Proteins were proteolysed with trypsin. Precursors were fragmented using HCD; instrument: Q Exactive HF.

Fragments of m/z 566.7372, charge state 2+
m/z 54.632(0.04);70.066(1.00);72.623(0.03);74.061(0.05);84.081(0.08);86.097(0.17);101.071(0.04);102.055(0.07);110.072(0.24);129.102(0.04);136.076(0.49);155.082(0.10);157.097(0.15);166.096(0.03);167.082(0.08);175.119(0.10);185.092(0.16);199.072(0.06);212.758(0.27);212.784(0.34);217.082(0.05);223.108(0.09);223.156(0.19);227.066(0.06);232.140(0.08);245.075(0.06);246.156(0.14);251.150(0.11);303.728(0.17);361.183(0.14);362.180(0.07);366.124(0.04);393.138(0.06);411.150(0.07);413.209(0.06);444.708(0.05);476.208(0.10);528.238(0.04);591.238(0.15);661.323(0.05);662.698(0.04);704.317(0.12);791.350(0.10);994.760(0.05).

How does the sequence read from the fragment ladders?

The precursor sits at m/z 566.7372 with charge 2+, so the neutral mass is 1131.460 Da.

The y-ion series, read from the C-terminus, with a start of 19.018 (water plus a proton):
y1 175.119: +156.101 = R
y2 232.140: +57.021 = G
y3 361.183: +129.043 = E
y4 476.208: +115.025 = D
y5 591.238: +115.030 = D
y6 704.317: +113.079 = L/I
y7 791.350: +87.033 = S
Gap between the last y ion and the whole peptide (MH+): 341.12 = a gap (residues unknown)

Reading, N- to C-terminus: <gap 341.12>SLDDEGR (unresolved stretches are given as masses). Mass does not tell L from I, so L stands for either.

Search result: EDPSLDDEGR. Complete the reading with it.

341.12: EDP, 341.122 by calculation
Total: 1131.468 Da calculated, 1131.460 Da from the precursor.

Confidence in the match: 90%
What each peak is:
mz,ion
175.119,y1
232.140,y2
361.183,y3
476.208,y4
591.238,y5
704.317,y6
791.350,y7
444.708,y8^2
245.075,b2
227.066,b2-H2O
411.150,b4-H2O
102.055,a1
217.082,a2
157.097,int(PS-CO)
167.082,int(PS-H2O)
185.092,int(PS)
70.066,P immonium
86.097,L/I immonium